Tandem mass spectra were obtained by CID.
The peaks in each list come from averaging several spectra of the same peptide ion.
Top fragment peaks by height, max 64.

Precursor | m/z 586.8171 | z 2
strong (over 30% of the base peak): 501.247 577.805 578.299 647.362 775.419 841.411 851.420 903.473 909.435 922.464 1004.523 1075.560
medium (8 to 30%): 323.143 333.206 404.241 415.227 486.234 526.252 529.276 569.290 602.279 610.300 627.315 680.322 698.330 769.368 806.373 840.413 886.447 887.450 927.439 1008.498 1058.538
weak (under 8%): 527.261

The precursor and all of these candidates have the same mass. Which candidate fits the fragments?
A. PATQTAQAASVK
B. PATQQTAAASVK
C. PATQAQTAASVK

B

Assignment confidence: 99%
Fragment matches:
- y3, 333.21
- y4, 404.24
- b5, 526.25
- b5 13C, 527.26
- y11-H2O(2+), 529.28
- precursor-H2O(2+), 577.81
- precursor-NH3(2+), 578.30
- y7, 647.36
- b7-H2O, 680.32
- b7, 698.33
- b8, 769.37
- y8, 775.42
- b9, 840.41
- y9-NH3, 886.45
- y9-NH3 13C, 887.45
- y9, 903.47
- b10-H2O, 909.44
- b10, 927.44
- y10, 1004.52
- b11-H2O, 1008.50
- y11-NH3, 1058.54
- y11, 1075.56